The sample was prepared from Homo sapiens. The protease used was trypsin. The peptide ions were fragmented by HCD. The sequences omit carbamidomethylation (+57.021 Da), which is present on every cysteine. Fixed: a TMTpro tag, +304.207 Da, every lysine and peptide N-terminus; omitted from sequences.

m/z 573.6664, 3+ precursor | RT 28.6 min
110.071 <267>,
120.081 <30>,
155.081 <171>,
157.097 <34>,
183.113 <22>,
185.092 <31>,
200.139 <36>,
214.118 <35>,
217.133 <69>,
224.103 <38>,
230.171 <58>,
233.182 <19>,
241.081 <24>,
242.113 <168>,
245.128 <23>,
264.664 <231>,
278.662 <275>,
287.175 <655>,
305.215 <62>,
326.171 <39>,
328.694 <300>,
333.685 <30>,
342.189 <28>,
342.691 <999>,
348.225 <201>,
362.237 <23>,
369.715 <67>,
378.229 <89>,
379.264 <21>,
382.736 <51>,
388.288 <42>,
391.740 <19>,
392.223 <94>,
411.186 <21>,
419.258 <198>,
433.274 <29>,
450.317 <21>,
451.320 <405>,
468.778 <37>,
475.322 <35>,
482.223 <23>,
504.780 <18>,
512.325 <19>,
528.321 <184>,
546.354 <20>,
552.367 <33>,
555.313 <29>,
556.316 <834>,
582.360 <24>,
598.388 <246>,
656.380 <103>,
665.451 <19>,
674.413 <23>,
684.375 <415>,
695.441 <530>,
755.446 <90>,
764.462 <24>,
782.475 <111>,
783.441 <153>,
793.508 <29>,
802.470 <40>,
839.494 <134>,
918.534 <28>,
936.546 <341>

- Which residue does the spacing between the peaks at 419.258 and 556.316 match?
  gap=137.058; residue=histidine (H); residue mass=137.059

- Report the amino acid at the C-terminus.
  K, lysine.

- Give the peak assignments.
  110.071,H immonium
120.081,F immonium
155.081,int. PG
157.097,int. SP-CO
185.092,int. SP
217.133,int. PF-CO
224.103,int. PGS-H2O
242.113,int. PGS
245.128,int. PF
278.662,b3 2+
305.215,cleaved tag
333.685,b4-H2O 2+
342.691,b4 2+
348.225,y3 2+
362.237,b1
382.736,y4-H2O 2+
391.740,y4 2+
392.223,b5 2+
419.258,b2
451.320,y1
468.778,y6 2+
528.321,a3
556.316,b3
598.388,y2
656.380,a4
684.375,b4
695.441,y3
755.446,a5
764.462,y4-H2O
782.475,y4
783.441,b5
839.494,y5
918.534,y6-H2O
936.546,y6

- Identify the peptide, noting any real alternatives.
  1) GGHQVPGSPFK (firm, 99%)

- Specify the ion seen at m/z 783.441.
  The ion observed at m/z 783.441 is b5. It represents the first 5 residues (GGHQV), charge 1+.

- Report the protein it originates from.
  Filamin-A (FLNA, P21333), residues 1429 to 1439.